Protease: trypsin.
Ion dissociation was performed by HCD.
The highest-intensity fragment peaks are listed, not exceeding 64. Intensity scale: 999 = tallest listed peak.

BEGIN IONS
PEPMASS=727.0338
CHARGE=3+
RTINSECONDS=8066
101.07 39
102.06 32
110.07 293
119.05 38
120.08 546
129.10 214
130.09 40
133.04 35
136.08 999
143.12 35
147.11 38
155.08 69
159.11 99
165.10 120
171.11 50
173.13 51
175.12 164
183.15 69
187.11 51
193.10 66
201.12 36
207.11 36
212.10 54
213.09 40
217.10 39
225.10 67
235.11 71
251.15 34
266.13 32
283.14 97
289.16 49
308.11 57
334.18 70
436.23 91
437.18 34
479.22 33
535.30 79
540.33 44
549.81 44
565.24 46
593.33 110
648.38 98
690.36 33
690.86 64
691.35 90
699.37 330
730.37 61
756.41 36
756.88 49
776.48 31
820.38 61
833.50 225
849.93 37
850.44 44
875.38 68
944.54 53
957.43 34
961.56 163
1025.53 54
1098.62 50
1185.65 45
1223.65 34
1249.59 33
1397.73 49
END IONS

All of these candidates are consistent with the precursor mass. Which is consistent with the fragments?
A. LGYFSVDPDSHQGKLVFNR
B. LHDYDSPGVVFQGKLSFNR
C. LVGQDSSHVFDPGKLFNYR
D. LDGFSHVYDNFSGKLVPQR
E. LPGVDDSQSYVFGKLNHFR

A. b and y ion matches: 18 for A, 4 for B, 1 for C, 1 for D and 1 for E.

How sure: almost certain
Assignments: imm(Y) 136.08 | imm(F) 120.08 | y12^2+ 699.37 | imm(H) 110.07 | y7 833.50 | y1 175.12 | y8 961.56 | y10^2+ 593.33 | internal SV-28 159.11 | y5 648.38 | y3 436.23 | y4 535.30 | internal FS 235.11 | b3 334.18 | internal SH 225.10 | y12-17^2+ 690.86 | y8-17 944.54 | internal SV 187.11 | b2 171.11 | y9 1098.62 | y2 289.16 | y13^2+ 756.88 | y12 1397.73 | internal PDSHQ 565.24 | y10 1185.65 | y9^2+ 549.81 | y15^2+ 13C 850.44 | internal DP 213.09 | imm(Q) 101.07 | internal FS-18 217.10 | y15^2+ 849.93 | internal FS-28 207.11 | a2 143.12 | internal PDSH 437.18 | y12-18^2+ 690.36 | internal HQ 266.13 | y6 776.48